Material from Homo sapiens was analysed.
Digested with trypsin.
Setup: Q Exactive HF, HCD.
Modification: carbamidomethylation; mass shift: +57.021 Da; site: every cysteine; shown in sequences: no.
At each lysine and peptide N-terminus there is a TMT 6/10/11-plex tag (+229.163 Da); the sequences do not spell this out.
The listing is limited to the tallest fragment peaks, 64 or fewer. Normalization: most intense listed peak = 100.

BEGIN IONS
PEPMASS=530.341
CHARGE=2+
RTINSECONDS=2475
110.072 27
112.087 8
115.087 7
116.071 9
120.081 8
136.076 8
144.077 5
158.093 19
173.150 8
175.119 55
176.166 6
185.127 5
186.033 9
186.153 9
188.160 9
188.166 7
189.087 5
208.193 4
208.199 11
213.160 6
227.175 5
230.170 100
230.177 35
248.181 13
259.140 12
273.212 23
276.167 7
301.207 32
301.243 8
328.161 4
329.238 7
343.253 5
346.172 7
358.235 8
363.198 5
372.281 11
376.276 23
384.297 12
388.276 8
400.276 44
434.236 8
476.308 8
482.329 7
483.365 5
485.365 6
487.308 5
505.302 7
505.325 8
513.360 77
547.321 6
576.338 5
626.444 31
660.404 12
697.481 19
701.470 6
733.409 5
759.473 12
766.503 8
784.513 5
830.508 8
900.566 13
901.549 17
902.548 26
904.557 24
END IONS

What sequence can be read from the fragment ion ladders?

Precursor m/z 530.341 at 2+ works out to 1058.667 Da neutral mass.

y fragments, read from the C-terminus, starting with one water and one proton (19.018):
y1 175.119: +156.101 = R
y2 276.167: +101.048 = T
y3 363.198: +87.031 = S
y4 434.236: +71.038 = A
y5 547.321: +113.085 = L/I
y6 660.404: +113.083 = L/I
y7 759.473: +99.069 = V
Delta mass, final y ion to intact peptide (MH+): 300.20 = A with the terminal +229.16

b ladder as read from the N-terminus, with a proton (1.007) as the base:
b1 301.207: +300.200 = A with the terminal +229.16
b2 400.276: +99.069 = V
b3 513.360: +113.084 = L/I
b4 626.444: +113.084 = L/I
b5 697.481: +71.037 = A
b6 784.513: +87.032 = S
From the last b ion up to MH+ less water: 257.15 = maybe R + T; order not shown

AVLIASTR is the matched peptide, and its calculated mass is 1058.665 Da. Telling L from I takes more than these masses.

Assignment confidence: 99%
Ion assignments:
y1 +R: 175.119
y2 +T: 276.167
y3 +S: 363.198
y4 +A: 434.236
y5 +I: 547.321
y6 +L: 660.404
y7 +V: 759.473
b1 +A: 301.207
b2 +V: 400.276
b3 +L: 513.360
b4 +I: 626.444
b5 +A: 697.481
b6 +S: 784.513
y1-NH3: 158.093
y2-NH3: 259.140
y3-NH3: 346.172
b6-H2O: 766.503
a1: 273.212
a2: 372.281
a3: 485.365
internal-IA: 185.127
internal-ST: 189.087
internal-VL: 213.160
internal-LI: 227.175
imm R-NH3: 112.087
tag ion: 230.170